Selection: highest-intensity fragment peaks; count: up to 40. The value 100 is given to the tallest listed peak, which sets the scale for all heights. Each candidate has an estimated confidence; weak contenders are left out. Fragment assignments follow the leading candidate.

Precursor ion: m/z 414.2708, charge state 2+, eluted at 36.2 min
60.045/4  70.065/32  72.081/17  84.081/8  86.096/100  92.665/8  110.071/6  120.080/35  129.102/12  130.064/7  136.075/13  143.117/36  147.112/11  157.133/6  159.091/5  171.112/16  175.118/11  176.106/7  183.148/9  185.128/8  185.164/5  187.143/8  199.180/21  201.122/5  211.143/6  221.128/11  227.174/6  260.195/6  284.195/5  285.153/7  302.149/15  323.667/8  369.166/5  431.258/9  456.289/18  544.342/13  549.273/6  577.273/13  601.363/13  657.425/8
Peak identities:
84.081,imm(K-17)
86.096,imm(L/I)
129.102,y1-18
143.117,a2
147.112,y1
171.112,b2
260.195,y2
284.195,b3
285.153,internal-LGN
431.258,y4
544.342,y5
657.425,y6
Best match: GLLLGNLK
Confidence: 98%
Mass error: -0.7 ppm; Intensity explained: 43%; Backbone bonds with an ion: 5 of 7; Protein: Protein-glutamine gamma-glutamyltransferase E (TGM3, Q08188); Protein's organism: Homo sapiens; Precursor neutral mass: 826.527 Da; Peptide ends: one end was not made by the enzyme; Order not fixed by the main ion series: G1-L2, G5-N6

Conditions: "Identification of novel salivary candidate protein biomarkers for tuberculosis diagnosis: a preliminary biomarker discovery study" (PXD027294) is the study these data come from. The sample was taken from Homo sapiens. Sample details: material: saliva. Proteins were cut into peptides with trypsin. For these measurements the instrument was Q Exactive and fragmentation was done by HCD.